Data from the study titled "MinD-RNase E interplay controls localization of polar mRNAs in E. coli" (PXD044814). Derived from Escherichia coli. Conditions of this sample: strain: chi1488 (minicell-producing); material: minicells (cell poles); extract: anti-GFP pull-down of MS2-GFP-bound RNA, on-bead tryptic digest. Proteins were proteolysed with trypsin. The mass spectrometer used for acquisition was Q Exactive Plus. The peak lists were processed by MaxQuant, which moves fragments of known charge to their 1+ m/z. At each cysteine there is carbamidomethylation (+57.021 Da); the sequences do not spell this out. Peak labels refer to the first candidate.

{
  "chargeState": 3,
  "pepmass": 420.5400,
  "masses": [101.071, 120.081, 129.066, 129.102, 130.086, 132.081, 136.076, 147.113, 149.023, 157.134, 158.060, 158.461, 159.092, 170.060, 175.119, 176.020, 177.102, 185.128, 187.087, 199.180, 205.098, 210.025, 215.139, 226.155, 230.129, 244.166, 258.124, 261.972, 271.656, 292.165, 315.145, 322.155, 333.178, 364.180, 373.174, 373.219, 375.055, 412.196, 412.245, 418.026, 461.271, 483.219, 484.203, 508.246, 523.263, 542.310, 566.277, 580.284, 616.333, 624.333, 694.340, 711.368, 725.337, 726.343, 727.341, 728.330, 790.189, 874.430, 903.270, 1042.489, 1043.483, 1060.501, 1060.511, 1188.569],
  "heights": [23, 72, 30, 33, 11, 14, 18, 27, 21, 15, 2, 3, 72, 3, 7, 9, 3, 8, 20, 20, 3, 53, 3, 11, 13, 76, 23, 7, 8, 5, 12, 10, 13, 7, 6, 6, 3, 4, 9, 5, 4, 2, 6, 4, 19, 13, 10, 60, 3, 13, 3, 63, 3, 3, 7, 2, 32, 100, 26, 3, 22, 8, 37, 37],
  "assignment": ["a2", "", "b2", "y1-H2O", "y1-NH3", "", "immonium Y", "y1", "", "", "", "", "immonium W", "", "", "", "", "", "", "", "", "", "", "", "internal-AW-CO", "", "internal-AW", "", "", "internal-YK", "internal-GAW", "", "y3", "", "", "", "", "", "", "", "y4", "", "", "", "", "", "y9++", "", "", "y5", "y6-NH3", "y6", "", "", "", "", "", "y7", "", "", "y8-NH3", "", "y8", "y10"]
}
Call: AGAWYSYKGEK, probability 0.99
Monoisotopic mass: 1258.5982 Da; Backbone bonds with an ion: 9 of 10; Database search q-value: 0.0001; Protein match: Protein RecA (recA, P0A7G8); Location: 288-298; Observed mass: 1258.598 Da; Residues whose order the peaks leave open: G9-E10